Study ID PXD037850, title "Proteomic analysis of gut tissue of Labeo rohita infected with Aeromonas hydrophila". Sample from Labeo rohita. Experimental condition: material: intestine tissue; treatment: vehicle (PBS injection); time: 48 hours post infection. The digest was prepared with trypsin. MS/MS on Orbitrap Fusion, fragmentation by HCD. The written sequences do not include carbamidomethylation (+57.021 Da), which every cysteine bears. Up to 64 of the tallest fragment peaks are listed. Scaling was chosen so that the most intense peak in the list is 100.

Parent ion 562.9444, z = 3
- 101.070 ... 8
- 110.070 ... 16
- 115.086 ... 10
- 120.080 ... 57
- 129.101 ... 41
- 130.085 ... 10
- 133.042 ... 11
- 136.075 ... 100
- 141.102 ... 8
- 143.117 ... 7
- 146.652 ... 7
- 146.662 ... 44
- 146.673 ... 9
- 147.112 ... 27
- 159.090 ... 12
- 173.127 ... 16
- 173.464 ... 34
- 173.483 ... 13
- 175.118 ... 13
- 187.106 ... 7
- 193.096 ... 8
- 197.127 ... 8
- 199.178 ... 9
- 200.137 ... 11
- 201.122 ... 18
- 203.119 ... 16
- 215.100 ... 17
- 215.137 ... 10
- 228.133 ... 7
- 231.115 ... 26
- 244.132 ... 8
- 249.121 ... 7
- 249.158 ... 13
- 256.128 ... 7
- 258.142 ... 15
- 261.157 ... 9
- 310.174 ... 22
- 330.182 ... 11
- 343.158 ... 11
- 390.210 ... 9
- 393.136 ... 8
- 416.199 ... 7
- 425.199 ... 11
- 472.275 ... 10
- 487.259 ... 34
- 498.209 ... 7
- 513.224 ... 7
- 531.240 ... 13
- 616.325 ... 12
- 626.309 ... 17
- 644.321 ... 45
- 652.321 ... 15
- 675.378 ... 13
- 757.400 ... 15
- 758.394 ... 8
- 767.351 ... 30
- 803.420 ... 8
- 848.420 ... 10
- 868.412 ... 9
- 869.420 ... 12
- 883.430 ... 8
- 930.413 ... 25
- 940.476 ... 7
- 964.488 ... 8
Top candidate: KEDGTLLYDNIDYK
Probability: 99%
PTMs: none
Precursor mass error: -2.0 ppm
Bond coverage: 9 of 13
Peak assignments: y1 = 147.112 | y2 = 310.174 | y3 = 425.199 | y5 = 652.321 | y6 = 767.351 | y7 = 930.413 | b2 = 258.142 | b5 = 531.240 | b6 = 644.321 | b7 = 757.400 | y1-H2O = 129.101 | y1-NH3 = 130.085 | b5-H2O = 513.224 | b6-H2O = 626.309 | a6 = 616.325 | int(DNI) = 343.158 | int(YDN) = 393.136 | imm Y = 136.075